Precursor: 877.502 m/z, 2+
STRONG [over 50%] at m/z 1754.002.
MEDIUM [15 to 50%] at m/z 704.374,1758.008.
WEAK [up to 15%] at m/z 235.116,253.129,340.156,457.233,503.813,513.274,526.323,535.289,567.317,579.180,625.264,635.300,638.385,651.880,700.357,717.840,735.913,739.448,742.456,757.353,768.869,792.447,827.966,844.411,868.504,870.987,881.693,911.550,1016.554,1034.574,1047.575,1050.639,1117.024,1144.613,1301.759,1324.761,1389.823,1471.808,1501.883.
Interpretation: VALEGLRPTIPPGISPH (confidence 99%)
PTMs: none; Formula: C80H132N22O22; Intensity explained: 66%; Bonds covered: 8 of 16; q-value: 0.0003; Termini: one end was not made by the enzyme; Order not fixed by the main ion series: E4-R7, P8-I10, P11-G13, P16-H17
Fragment assignments:
mz,ion
1754.00,prec
704.37,y7
1050.64,b10
739.45,b7
1501.88,b15
340.16,y3
253.13,y2
1301.76,b13
827.97,y16^2+
1324.76,y13-NH3
868.50,prec-H2O^2+
792.45,y15^2+
735.91,y14^2+

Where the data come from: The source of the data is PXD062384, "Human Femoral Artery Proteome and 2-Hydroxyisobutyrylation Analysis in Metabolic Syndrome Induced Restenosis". The biological source of the sample is Homo sapiens. Proteins were digested with trypsin. Run on timsTOF Pro. Charge deconvolution was applied to those fragments whose charge was readable.